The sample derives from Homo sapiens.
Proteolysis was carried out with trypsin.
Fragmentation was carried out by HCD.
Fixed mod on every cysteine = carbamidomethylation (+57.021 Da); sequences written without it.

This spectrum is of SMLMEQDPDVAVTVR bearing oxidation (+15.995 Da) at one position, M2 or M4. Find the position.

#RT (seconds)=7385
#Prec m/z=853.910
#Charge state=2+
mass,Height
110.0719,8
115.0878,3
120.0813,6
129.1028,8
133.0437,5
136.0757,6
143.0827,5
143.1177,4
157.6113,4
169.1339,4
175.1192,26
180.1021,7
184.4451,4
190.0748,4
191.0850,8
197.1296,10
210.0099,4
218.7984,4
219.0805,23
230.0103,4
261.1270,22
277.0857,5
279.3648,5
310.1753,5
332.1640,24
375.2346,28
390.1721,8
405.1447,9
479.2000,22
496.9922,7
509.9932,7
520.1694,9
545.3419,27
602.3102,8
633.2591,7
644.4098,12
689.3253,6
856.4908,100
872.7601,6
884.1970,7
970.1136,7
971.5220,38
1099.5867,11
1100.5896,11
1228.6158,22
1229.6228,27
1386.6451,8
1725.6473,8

M4 carries the modification: SMLM(ox)EQDPDVAVTVR. The fragment evidence, b2 at 219.0805 and b3 at 332.1640, agrees with M4 but not with M2.

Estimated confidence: 0.99
Labelled peaks:
ion	m/z
y1	175.1192
a2	191.0850
b2	219.0805
internal-LM(ox)	261.1270
internal-M(ox)E	277.0857
b3	332.1640
y3	375.2346
internal-LM(ox)E	390.1721
internal-M(ox)EQ	405.1447
b4	479.2000
internal-M(ox)EQD	520.1694
y5	545.3419
y6	644.4098
y8	856.4908
y9	971.5220
y11	1228.6158
y11 iso1	1229.6228